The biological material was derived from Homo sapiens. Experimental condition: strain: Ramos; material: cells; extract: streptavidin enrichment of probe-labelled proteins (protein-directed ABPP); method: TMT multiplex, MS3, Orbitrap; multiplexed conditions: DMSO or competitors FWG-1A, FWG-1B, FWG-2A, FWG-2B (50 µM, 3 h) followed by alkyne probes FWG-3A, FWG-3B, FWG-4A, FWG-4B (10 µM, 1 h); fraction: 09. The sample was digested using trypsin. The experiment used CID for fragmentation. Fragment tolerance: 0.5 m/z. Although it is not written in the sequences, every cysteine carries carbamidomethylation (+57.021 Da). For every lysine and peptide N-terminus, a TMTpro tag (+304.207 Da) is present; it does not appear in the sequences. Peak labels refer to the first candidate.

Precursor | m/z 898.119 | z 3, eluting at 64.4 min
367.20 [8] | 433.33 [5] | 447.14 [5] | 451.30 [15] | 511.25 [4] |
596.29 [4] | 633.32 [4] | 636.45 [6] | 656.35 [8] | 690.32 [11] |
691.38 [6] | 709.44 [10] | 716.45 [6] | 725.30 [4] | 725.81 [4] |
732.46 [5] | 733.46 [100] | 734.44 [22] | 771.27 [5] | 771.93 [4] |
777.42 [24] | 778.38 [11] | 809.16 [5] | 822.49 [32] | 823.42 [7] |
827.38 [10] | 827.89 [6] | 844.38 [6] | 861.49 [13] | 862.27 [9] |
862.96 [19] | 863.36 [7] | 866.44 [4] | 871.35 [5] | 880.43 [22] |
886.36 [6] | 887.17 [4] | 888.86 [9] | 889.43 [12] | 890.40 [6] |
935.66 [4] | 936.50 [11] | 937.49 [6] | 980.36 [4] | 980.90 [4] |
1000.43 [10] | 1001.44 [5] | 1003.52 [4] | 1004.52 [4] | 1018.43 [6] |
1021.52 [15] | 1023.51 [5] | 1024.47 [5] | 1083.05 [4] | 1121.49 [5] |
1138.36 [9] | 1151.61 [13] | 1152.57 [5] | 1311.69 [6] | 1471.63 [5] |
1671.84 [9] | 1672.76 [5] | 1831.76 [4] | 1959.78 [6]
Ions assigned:
367.20 → y4++
451.30 → y1
511.25 → y6++
596.29 → b2
636.45 → y3
656.35 → b8++
709.44 → b3
716.45 → y4-NH3
733.46 → y4
734.44 → y4 iso1
822.49 → b4
823.42 → b4 iso1
827.38 → b11-H2O++
844.38 → y5-NH3
861.49 → y5
936.50 → b5
937.49 → b5 iso1
980.36 → b13++
1003.52 → y6-H2O
1004.52 → y6-NH3
1021.52 → y6
1023.51 → b6
1151.61 → b7
1152.57 → b7 iso1
1311.69 → b8
1471.63 → b9
1671.84 → b11
1672.76 → b11 iso1
1831.76 → b12
1959.78 → b13
Candidate: QYLINSQCCSLCQPGQK, 99%
Formula: C101[13C]14H188N28[15N]4O35S3 | Theoretical neutral mass: 2691.3428 Da | Cleavages seen: 13 of 16 | Protein match: Tumor necrosis factor receptor superfamily member 5 (CD40, P25942) | Protein positions: 30-46 | Residues whose order the peaks leave open: Q1-Y2, S10-L11, G15-Q16